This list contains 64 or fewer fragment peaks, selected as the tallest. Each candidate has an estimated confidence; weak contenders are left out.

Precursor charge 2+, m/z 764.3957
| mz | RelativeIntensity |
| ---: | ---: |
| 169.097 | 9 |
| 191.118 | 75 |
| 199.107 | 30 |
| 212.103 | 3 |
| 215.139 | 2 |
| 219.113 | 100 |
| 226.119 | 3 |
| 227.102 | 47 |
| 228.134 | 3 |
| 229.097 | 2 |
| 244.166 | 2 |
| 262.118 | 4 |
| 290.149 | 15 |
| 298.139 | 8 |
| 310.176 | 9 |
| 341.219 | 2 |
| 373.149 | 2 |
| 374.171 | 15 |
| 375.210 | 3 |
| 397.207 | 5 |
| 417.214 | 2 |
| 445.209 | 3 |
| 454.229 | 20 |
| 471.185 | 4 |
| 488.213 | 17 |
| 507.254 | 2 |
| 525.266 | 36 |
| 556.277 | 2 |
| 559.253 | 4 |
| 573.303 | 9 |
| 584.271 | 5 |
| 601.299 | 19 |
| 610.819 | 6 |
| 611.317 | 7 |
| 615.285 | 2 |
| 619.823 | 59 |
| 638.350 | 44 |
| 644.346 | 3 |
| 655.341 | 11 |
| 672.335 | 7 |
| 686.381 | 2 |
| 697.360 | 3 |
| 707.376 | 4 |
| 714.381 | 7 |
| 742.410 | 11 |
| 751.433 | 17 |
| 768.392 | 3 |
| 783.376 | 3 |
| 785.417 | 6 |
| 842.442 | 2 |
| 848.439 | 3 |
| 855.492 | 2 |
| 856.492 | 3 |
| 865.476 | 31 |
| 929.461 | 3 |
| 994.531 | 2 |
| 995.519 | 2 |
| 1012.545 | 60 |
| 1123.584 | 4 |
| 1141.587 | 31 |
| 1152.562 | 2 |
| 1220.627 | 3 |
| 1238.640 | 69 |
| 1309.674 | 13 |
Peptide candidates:
1) AFAPEFNIIAGSYK - 99%
PTMs: none; Chemical formula: C73H106N16O20; Matched intensity: 88%; Species: Aquifex aeolicus; Peptide ends: one end was not made by the enzyme; Order not shown by the fragments: A1-F2, Y13-K14
Ion assignments:
169.097,internal AP
191.118,a2
199.107,internal PE-CO
219.113,b2
227.102,internal PE
228.134,internal NI
262.118,internal FN
290.149,b3
298.139,internal APE
310.176,y2
341.219,internal NII
374.171,internal PEF
397.207,y3
445.209,internal FAPE
454.229,y4
488.213,internal PEFN
507.254,y5-H2O
525.266,y5
601.299,internal PEFNI
610.819,y11-H2O 2+
611.317,y11-H2O 2+ M+1
619.823,y11 2+
638.350,y6
655.341,y12 2+
714.381,internal PEFNII
751.433,y7
865.476,y8
994.531,y9-H2O
995.519,y9-NH3
1012.545,y9
1123.584,y10-H2O
1141.587,y10
1220.627,y11-H2O
1238.640,y11
1309.674,y12

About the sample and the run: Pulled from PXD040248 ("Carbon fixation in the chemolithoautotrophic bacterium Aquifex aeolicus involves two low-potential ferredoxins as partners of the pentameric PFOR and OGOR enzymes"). Biological source: Aquifex aeolicus. The sample: strain: VF5; material: cells; medium: SME mineral medium with thiosulfate under H2/CO2; time: late exponential phase; extract: total protein extract (5% SDS), S-Trap digestion. Protease used: trypsin. Instrument: Q Exactive; fragmentation: HCD.